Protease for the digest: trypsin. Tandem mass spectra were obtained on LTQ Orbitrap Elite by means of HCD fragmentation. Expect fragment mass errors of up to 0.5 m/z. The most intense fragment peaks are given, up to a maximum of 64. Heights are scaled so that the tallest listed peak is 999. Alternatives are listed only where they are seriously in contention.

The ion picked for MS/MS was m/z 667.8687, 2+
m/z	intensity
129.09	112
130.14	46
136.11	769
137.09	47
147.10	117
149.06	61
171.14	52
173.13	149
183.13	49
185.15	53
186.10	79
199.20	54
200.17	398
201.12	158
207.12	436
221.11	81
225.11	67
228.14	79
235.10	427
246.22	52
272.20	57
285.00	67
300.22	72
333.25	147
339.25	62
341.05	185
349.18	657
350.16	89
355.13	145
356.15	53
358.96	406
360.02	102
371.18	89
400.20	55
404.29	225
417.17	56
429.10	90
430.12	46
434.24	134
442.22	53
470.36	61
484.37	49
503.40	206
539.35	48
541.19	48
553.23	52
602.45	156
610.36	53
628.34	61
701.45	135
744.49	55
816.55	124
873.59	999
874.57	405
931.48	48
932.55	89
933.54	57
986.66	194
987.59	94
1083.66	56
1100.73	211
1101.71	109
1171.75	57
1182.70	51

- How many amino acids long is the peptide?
  Its length is 13 residues.

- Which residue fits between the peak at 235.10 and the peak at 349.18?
  The match is asparagine (N): gap 114.08, residue mass 114.04.

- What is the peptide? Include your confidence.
  YANIGDVVVASVK
Probability correct: 0.99

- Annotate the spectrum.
  129.09: y1-H2O, 147.10: y1, 207.12: a2, 228.14: y2-H2O, 235.10: b2, 246.22: y2, 333.25: y3, 349.18: b3, 350.16: b3 isotope, 404.29: y4, 434.24: a4, 503.40: y5, 602.45: y6, 701.45: y7, 816.55: y8, 873.59: y9, 874.57: y9 isotope, 931.48: b9, 986.66: y10, 987.59: y10 isotope, 1083.66: y11-NH3, 1100.73: y11, 1101.71: y11 isotope

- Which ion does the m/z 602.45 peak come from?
  The peak at m/z 602.45 belongs to y6, i.e. the last 6 residues (VVASVK), charge 1+.

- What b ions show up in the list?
  b2, b3 and b9.

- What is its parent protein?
  Large ribosomal subunit protein uL14 (rplN, B8I7Y9, Ruminiclostridium cellulolyticum), residues 32 to 44.